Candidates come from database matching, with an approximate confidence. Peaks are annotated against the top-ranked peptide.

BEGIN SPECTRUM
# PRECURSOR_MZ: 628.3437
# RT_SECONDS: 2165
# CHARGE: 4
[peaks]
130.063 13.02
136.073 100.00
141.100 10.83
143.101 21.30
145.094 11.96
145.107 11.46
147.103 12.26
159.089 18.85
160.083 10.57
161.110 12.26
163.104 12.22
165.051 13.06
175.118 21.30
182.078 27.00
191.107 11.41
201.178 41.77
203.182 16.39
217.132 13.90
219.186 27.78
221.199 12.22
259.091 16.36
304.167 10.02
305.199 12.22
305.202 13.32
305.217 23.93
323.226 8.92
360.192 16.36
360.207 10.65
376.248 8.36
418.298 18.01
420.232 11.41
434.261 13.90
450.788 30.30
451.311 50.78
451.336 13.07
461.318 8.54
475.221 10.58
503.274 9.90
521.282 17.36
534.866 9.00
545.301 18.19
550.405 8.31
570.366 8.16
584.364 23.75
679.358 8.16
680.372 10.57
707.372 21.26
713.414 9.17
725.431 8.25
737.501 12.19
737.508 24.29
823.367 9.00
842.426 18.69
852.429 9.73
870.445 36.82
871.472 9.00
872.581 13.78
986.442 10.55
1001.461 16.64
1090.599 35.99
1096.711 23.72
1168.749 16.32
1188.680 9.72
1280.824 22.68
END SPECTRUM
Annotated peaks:
mz,ion
175.12,y1 +R
475.22,y4 +DQG
823.37,y7 +SNF
986.44,y8 +Y
737.51,b1 +[+304.2054]-K[+304.2054]
450.79,b2++ +Y
1096.71,b4 +PV
584.36,b5++ +A
1280.82,b6 +L
872.58,a2
Possible identities:
* [+304.2054]-K[+304.2054]YPVALPFYSNFDQGR (secure)
Theoretical neutral mass: 2509.3579 Da
Precursor mass error: -4.9 ppm
Explained intensity: 17%
Backbone bonds with an ion: 9 of 15
Measured neutral mass: 2509.346 Da

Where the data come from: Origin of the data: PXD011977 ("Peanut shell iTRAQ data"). Species: Arachis hypogaea. Conditions of this sample: run type: fraction series; material: shell; extract: high-pH reversed-phase peptide fraction; itraq channels: mixed treatment conditions. Proteolysis: trypsin. Which instrument? TripleTOF 5600.